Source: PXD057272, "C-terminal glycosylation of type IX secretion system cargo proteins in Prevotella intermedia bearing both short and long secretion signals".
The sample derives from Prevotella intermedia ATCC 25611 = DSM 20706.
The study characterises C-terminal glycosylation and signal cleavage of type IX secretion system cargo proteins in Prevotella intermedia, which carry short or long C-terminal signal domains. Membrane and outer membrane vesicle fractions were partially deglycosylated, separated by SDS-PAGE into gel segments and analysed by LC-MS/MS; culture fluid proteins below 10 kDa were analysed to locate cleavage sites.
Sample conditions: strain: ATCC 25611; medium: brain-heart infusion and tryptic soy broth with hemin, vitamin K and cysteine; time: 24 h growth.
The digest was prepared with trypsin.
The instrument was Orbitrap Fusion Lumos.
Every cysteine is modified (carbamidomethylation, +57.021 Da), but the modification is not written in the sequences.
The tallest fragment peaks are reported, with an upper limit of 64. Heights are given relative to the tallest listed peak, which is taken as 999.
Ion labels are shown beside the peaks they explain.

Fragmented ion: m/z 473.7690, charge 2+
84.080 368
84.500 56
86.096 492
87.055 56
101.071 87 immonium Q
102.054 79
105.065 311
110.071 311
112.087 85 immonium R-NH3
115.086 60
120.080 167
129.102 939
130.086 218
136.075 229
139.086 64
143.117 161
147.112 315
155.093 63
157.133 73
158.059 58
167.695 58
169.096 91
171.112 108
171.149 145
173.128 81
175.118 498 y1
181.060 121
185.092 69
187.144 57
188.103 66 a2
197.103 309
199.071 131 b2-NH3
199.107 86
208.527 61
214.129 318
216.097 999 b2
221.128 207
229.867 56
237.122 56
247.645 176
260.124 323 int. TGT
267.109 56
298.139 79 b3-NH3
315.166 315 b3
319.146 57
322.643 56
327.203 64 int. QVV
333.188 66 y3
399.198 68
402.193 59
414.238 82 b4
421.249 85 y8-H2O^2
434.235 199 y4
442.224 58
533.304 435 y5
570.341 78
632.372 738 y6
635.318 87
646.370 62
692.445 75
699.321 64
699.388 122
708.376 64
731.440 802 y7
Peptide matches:
#1 SQVVVTGTR (very high)
Mods: none | Molecular formula: C39H71N13O14 | Intensity explained: 42% | Cleavages seen: 6 of 8 | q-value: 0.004 | Observed mass: 945.523 Da | Peptide ends: one end was not made by the enzyme | Order not fixed by the main ion series: S1-Q2, G7-T8